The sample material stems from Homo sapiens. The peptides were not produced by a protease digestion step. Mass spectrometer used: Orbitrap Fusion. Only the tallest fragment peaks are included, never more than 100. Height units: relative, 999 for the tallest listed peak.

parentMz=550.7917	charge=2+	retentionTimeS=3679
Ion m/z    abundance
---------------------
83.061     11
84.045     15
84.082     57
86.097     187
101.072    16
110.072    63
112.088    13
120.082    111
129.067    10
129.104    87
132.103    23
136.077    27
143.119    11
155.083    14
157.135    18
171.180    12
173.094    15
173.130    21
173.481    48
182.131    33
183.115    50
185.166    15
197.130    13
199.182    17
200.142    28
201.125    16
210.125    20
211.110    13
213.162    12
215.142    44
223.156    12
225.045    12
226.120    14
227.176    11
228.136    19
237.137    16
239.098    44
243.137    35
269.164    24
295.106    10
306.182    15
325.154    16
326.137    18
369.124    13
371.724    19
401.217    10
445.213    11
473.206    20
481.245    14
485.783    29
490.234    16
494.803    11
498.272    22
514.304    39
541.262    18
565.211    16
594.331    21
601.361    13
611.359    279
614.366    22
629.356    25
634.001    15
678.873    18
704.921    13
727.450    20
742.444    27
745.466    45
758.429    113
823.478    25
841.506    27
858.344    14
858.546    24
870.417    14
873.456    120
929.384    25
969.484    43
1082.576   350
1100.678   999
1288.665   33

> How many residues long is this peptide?
9 residues.

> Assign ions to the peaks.
132.103 -> y1 +I; 514.304 -> y4 +PRE; 611.359 -> y5 +P; 306.182 -> y5^2+; 758.429 -> y6 +F; 873.456 -> y7 +D; 228.136 -> b2 +QV; 490.234 -> b4 +DF; 969.484 -> b8; 243.137 -> y2-H2O; 594.331 -> y5-NH3; 210.125 -> b2-H2O; 211.110 -> b2-NH3; 325.154 -> b3-H2O; 326.137 -> b3-NH3; 473.206 -> b4-NH3; 101.072 -> a1; 200.142 -> a2; 84.045 -> E-H2O immonium; 86.097 -> L/I immonium; 112.088 -> R-NH3 immonium; 120.082 -> F immonium

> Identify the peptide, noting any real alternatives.
QVDFPPREI
Match probability: 99%

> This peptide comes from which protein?
Cytoplasmic dynein 1 intermediate chain 2 (DYNC1I2, Q13409), residues 145 to 153.